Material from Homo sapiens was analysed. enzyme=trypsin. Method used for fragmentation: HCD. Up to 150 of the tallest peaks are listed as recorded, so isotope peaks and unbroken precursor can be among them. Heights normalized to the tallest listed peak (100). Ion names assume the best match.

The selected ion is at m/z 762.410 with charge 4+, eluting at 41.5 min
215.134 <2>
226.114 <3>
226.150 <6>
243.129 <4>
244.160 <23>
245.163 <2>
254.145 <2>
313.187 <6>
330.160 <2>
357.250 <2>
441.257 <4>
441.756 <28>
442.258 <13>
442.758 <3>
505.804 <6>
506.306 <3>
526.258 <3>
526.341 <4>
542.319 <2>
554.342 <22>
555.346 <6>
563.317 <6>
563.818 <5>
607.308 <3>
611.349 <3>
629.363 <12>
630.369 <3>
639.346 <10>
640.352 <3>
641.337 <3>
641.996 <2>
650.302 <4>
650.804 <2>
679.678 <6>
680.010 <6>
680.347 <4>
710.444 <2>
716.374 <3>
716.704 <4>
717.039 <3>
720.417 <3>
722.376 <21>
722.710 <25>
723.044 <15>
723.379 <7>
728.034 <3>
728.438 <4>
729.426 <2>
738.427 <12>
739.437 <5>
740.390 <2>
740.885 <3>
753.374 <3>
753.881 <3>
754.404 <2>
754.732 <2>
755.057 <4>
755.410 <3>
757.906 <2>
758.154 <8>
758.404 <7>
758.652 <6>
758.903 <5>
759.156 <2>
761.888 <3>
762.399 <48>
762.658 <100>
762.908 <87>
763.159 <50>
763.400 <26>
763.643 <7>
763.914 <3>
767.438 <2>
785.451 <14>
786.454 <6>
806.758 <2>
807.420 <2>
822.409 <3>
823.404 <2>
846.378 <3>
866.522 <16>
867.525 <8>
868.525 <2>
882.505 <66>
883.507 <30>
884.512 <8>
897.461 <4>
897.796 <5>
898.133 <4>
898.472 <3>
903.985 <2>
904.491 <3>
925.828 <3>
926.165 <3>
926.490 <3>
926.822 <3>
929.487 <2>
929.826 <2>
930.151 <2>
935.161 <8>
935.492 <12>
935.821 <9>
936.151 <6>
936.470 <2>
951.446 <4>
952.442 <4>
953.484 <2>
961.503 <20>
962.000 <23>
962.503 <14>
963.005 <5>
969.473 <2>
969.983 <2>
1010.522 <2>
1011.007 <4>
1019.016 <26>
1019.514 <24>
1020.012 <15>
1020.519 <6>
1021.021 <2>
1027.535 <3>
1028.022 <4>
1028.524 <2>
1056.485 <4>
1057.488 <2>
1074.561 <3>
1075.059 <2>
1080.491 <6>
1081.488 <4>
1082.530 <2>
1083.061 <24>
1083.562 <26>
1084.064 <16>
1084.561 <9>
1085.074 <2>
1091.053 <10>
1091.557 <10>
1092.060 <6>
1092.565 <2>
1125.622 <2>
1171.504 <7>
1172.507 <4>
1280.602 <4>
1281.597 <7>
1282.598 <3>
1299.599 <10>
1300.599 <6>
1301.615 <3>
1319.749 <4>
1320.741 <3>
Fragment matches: y3 (357.25); y6 (629.36); y8 (785.45); y9 (882.51); y9^2 (441.76); y10^2 (505.80); y11 (1125.62); y11^2 (563.32); y20^2 (1091.05); y27^4 (723.38); b4 (441.26); b5 (554.34); b7 (738.43); b8 (866.52); b12 (1319.75); b16^2 (903.99); b17^2 (961.50); b17^3 (641.34); b18^2 (1019.02); b18^3 (679.68); b19^2 (1083.06); b19^3 (722.38); b22^3 (806.76); b25^3 (897.46); b26^3 (935.16); y6-18 (611.35); y8-18 (767.44); b7-18 (720.42); b13-18^2 (729.43); parent-18^4 (757.91); parent-17^4 (758.15); internal PSK (313.19); y9^2 isotope (442.26); y9^2 2nd isotope (442.76); y10^2 isotope (506.31); b5 isotope (555.35); y11^2 isotope (563.82); y6 isotope (630.37); b18^3 isotope (680.01); b18^3 2nd isotope (680.35); b19^3 isotope (722.71); b19^3 2nd isotope (723.04); b7 isotope (739.44); parent-17^4 isotope (758.40); parent-17^4 2nd isotope (758.65); parent-17^4 3rd isotope (758.90); y8 isotope (786.45); b8 isotope (867.53); b8 2nd isotope (868.53); y9 isotope (883.51); y9 2nd isotope (884.51); b25^3 isotope (897.80); b25^3 2nd isotope (898.13); b25^3 3rd isotope (898.47); b16^2 isotope (904.49); b26^3 isotope (935.49); b26^3 2nd isotope (935.82); b26^3 3rd isotope (936.15); b17^2 isotope (962.00); b17^2 2nd isotope (962.50); b17^2 3rd isotope (963.01); b18^2 isotope (1019.51); b18^2 2nd isotope (1020.01); b18^2 3rd isotope (1020.52); b19^2 isotope (1083.56); b19^2 2nd isotope (1084.06); b19^2 3rd isotope (1084.56); y20^2 isotope (1091.56); y20^2 2nd isotope (1092.06); y20^2 3rd isotope (1092.57); b12 isotope (1320.74)
Match: RNAVLPSKPLQDREAMDDKPGVSGQLPK
How sure: 99%
Modified residues: none
Theoretical neutral mass: 3045.6030 Da
Matched intensity: 55%
Bond coverage: 14 of 27
Precursor neutral mass: 3045.611 Da
Residues the ladder does not order: N2-V4, P6-S7, P9-D12, R13-M16, G21-V22, S23-Q25, P27-K28